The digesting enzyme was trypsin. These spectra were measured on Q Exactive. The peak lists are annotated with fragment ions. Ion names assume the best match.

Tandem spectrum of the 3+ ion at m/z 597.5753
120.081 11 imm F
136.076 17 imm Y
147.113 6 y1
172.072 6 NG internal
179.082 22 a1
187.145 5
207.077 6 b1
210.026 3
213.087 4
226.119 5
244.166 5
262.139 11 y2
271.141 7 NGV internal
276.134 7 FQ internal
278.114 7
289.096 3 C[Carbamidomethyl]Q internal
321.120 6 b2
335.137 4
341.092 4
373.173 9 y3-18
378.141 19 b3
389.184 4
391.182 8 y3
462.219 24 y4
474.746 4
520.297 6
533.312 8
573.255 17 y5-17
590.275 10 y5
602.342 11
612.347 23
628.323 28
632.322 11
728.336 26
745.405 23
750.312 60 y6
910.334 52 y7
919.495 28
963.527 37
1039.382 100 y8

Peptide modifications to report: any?
Yes, the following: carbamylation on the N-terminus, carbamidomethylation on C8 and carbamidomethylation on C9.

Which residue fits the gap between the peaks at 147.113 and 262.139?
The residue matching the gap of 115.026 is aspartate (D), residue mass 115.027.

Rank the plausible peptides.
[Carbamyl]-YNGVFQEC[Carbamidomethyl]C[Carbamidomethyl]QAEDK
How sure: 90%